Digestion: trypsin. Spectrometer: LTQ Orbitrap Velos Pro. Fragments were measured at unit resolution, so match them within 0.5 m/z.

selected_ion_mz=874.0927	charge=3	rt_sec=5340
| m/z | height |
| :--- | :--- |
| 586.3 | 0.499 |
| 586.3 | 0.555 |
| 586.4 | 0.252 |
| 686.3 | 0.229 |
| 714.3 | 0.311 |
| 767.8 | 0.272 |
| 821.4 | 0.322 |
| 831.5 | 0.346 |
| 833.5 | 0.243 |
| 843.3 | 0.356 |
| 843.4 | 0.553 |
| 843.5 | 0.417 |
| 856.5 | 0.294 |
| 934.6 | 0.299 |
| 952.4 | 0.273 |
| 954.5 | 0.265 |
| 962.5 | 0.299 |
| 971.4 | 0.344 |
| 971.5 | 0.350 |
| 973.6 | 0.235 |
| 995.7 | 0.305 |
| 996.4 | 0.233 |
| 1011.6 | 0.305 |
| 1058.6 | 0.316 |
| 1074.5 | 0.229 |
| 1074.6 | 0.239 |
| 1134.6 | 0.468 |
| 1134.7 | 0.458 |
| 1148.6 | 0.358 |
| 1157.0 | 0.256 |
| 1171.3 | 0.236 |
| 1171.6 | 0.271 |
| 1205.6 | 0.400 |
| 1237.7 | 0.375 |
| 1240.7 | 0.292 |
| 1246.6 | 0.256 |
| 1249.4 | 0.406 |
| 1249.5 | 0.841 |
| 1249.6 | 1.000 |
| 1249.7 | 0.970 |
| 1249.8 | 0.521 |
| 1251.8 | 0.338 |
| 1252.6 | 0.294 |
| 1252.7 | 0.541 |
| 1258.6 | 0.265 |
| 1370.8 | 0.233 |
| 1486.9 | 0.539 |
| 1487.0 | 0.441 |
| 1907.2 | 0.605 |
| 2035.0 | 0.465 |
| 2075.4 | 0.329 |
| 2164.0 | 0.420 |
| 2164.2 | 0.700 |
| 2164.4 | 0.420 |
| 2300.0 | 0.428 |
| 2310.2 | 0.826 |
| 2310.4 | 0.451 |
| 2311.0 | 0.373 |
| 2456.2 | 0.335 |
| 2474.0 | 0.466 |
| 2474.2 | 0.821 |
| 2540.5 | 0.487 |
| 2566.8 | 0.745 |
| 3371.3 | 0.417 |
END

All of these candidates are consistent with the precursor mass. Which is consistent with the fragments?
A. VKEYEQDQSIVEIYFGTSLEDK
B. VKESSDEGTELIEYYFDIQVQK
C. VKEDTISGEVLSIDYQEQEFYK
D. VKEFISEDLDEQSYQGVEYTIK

Answer: C (VKEDTISGEVLSIDYQEQEFYK). Number of matched b and y ions: 4 for A, 2 for B, 20 for C and 5 for D.

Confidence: 0.99
Marked peaks:
586.3 y4
714.3 y5
843.4 y6
971.5 y7
1134.6 y8
1249.6 y9
831.5 y13++
1058.6 b10
1171.6 b11
1258.6 b12
1486.9 b14
1907.2 b17
2035.0 b18
2164.2 b19
2474.2 b21
1237.7 b21++
1240.7 b12-H2O
686.3 b6 or b13++